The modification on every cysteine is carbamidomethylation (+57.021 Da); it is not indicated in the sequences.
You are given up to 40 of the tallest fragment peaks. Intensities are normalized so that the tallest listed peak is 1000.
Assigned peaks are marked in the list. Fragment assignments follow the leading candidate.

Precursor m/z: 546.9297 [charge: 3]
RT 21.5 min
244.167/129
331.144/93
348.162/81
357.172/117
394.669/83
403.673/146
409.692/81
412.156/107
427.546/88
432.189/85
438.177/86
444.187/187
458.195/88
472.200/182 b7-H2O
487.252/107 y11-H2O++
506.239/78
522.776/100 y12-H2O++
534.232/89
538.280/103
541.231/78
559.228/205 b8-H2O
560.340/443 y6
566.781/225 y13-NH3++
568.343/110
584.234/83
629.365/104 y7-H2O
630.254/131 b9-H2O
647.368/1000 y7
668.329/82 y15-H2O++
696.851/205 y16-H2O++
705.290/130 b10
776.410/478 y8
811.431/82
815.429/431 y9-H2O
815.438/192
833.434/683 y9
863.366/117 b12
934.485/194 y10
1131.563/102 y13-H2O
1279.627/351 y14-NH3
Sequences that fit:
* GGGGGGFSAGTGESGTGVVK (confidence 90%)
Mods: none; Chemical formula: C67H107N21O27; Monoisotopic mass: 1637.7645 Da; Share of listed intensity explained: 71%; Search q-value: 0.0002; Protein: Cold shock protein (cspC, D9HP82); Protein positions: 95-114; Precursor neutral mass: 1637.767 Da

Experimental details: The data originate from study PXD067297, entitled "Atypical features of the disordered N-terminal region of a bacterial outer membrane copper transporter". In terms of species, the sample is from Caulobacter vibrioides NA1000. Sample details: strain: NA1000; medium: PYE. Digestion was done with trypsin. Spectra were acquired on timsTOF Pro.